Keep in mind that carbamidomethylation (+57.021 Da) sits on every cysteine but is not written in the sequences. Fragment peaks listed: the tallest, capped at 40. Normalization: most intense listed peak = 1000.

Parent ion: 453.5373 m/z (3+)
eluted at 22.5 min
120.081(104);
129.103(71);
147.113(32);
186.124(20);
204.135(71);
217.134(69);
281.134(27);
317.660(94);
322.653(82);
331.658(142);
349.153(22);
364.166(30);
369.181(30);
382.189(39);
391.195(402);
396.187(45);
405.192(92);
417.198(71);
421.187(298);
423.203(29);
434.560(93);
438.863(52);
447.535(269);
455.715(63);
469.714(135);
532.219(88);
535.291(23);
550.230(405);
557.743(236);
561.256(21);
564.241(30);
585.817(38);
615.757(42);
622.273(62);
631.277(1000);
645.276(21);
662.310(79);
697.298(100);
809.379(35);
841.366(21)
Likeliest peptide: PFRCTFEGCGK
ID confidence: confident
Theoretical neutral mass: 1357.5907 Da
Matched intensity: 78%
Measured neutral mass: 1357.590 Da
Identified fragments: [(120.081, "immonium F"), (129.103, "y1-H2O"), (147.113, "y1"), (186.124, "y2-H2O"), (204.135, "y2"), (217.134, "a2"), (281.134, "b4++"), (322.653, "b5-H2O++"), (331.658, "b5++"), (349.153, "y6++"), (364.166, "y3"), (396.187, "b6-H2O++"), (405.192, "b6++"), (421.187, "y4"), (447.535, "parent-H2O+++"), (469.714, "b7++"), (532.219, "y5-H2O"), (550.230, "y5"), (557.743, "y9++"), (561.256, "b4"), (622.273, "y10-H2O++"), (631.277, "y10++"), (645.276, "b5-NH3"), (662.310, "b5"), (697.298, "y6"), (809.379, "b6")]

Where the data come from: Experimental condition: run type: standard. Tandem mass spectra were obtained by HCD. Material: synthetic peptides.